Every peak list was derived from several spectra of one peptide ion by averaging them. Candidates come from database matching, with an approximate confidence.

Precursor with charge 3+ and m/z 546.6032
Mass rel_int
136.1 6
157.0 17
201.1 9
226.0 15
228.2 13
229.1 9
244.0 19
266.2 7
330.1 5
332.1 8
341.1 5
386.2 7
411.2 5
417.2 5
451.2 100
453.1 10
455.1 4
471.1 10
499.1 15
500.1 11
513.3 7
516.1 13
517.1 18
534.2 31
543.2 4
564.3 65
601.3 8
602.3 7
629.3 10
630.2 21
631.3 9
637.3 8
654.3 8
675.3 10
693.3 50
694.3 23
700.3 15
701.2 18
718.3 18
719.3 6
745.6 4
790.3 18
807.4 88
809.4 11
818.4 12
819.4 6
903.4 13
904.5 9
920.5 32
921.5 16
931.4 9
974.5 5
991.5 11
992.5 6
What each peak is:
ion	m/z
y(3)	451.2
y(4)	564.3
y(5)	693.3
y(6)	807.4
y(7)	920.5
y(8)	991.5
b(5)	534.2
b(7)	718.3
y(5)-H2O	675.3
y(6)-NH3	790.3
y(7)-NH3	903.4
y(8)-NH3	974.5
b(5)-H2O	516.1
b(5)-NH3	517.1
b(6)-H2O	629.3
b(6)-NH3	630.2
b(7)-H2O	700.3
b(6)-NH3 isotope	631.3
y(5) isotope	694.3
b(7) isotope	719.3
y(7)-NH3 isotope	904.5
y(7) isotope	921.5
y(8) isotope	992.5
Leading candidate: SNGQM[Oxidation]LAINEIFER
Conf.: 0.99
Not ruled out: none in contention
Mods: oxidation on M5; Matched intensity: 67%; Backbone bonds with an ion: 7 of 13

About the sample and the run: The specimen is from Zea mays. Fragmentation: HCD. Fragment m/z values are accurate only to about 0.5.